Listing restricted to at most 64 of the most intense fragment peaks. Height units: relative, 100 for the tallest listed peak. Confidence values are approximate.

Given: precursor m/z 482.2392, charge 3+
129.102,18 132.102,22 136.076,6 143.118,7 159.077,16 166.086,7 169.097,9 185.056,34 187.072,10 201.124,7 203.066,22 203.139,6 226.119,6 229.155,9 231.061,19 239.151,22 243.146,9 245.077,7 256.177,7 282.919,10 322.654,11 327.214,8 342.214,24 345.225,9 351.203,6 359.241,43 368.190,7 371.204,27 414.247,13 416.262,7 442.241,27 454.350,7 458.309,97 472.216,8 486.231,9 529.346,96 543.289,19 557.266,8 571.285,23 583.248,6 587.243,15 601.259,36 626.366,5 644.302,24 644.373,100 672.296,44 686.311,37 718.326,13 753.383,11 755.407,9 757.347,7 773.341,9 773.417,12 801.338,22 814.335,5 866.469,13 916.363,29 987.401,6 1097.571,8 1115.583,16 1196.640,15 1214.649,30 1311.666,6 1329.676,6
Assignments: 132.102 is y1, 203.139 is y2, 359.241 is y3, 458.309 is y4, 529.346 is y5, 644.373 is y6, 773.417 is y7, 1115.583 is y10, 1214.649 is y11, 1329.676 is y12, 231.061 is b2, 486.231 is b4, 601.259 is b5, 672.296 is b6, 801.338 is b7, 916.363 is b8, 987.401 is b9, 342.214 is y3-NH3, 626.366 is y6-H2O, 755.407 is y7-H2O, 1097.571 is y10-H2O, 1196.640 is y11-H2O, 1311.666 is y12-H2O, 583.248 is b5-H2O, 203.066 is a2, 644.302 is a6, 773.341 is a7, 159.077 is internal-DA-CO, 187.072 is internal-DA, 245.077 is internal-ED, 256.177 is internal-VR, 327.214 is internal-AVR, 371.204 is internal-DVR, 442.241 is internal-VRDA, 472.216 is internal-RDAE
Shortlist:
1. DDVRDAEDAVRAL (99%)
Molecular formula: C58H97N19O24
Precursor error: +0.3 ppm
Matched intensity: 70%
Bonds covered: 12 of 12
Protein: Probable splicing factor, arginine/serine-rich 6 (rsp-6, Q18409)
Protein positions: 47-59
Protein's organism: Caenorhabditis elegans
Stretches of unproven order: none

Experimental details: Sample origin: Caenorhabditis elegans. Experimental condition: strain: syp-4::ha(ie29); gfp::cosa-1(meIs8); genotype: HA-tagged SYP-4, GFP-tagged COSA-1; material: meiotic nuclei from germline; time: young adult (48 hours after L1); medium: peptone-enriched nematode growth medium with E. coli OP50; treatment: bait: anti-HA antibody (SYP-4::HA); extract: anti-HA immunoprecipitation, in-gel digestion. Digestion of the proteins employed chymotrypsin.